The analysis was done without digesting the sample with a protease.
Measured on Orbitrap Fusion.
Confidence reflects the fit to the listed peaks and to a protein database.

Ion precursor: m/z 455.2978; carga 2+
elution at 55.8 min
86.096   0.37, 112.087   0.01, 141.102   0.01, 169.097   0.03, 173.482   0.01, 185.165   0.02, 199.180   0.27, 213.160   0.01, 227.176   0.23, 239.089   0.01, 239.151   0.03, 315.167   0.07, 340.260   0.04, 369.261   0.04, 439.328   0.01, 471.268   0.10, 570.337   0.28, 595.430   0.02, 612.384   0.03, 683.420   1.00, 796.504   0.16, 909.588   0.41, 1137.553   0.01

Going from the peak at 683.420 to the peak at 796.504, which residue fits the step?
Peak-to-peak difference 113.084; matches leucine or isoleucine (L/I), residue mass 113.084.

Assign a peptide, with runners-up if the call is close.
LLLVRPAGA
Chance of being right: 99%

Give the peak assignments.
Imm-L/I (86.096), Imm-R-NH3 (112.087), int PA-CO (141.102), int PA (169.097), int LV-CO (185.165), a2 (199.180), int LV (213.160), b2 (227.176), y4 (315.167), b3 (340.260), int LVR (369.261), b4 (439.328), y5 (471.268), y6 (570.337), b5 (595.430), y7 (683.420), y8 (796.504), prec (909.588)

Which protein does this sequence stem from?
DnaJ homolog subfamily C member 25 (DNAJC25, Q9H1X3), residues 30 to 38.